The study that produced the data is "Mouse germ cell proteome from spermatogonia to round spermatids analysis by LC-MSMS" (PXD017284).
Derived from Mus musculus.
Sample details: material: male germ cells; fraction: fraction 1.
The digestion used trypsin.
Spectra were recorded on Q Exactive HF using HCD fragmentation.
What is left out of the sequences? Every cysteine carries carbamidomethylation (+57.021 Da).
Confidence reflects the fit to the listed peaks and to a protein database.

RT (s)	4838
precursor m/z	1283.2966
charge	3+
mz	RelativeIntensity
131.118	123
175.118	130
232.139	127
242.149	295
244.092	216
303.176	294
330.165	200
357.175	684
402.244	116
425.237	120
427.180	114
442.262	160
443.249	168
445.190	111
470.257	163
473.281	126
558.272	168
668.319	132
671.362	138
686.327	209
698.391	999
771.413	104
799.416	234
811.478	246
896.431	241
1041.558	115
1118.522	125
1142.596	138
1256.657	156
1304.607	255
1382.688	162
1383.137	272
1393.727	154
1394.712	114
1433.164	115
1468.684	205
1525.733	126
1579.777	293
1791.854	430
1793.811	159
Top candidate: LQDISELLATGVGLSDSEVEPDGEHNTTELPQAVAGR (prob. 99%)
Formula: C162H263N45O63
Precursor error: -2.1 ppm
Share of listed intensity explained: 79%
Backbone bonds with an ion: 21 of 36
From protein: Suppressor of SWI4 1 homolog (Ppan, Q91YU8)
Location: 224-260
Protein's organism: Mus musculus
Stretches of unproven order: L1-Q2, S5-E6, T10-V12, G13-D16, S17-E20, P21-D22, G23-E24, N26-T27, T28-E29, P31-Q32
Ions assigned: 175.118 y1; 232.139 y2; 242.149 b2; 244.092 internal-QD; 303.176 y3; 330.165 internal-ISE; 357.175 b3; 402.244 y4; 442.262 a4; 443.249 internal-ISEL; 445.190 internal-DISE; 470.257 b4; 473.281 y5; 668.319 b6-18; 686.327 b6; 698.391 y7; 799.416 b7; 811.478 y8; 896.431 y17(2+); 1041.558 y10; 1118.522 y21(2+); 1256.657 y12; 1304.607 y25(2+); 1393.727 y13; 1433.164 y28(2+); 1468.684 y29(2+); 1579.777 y15; 1791.854 y17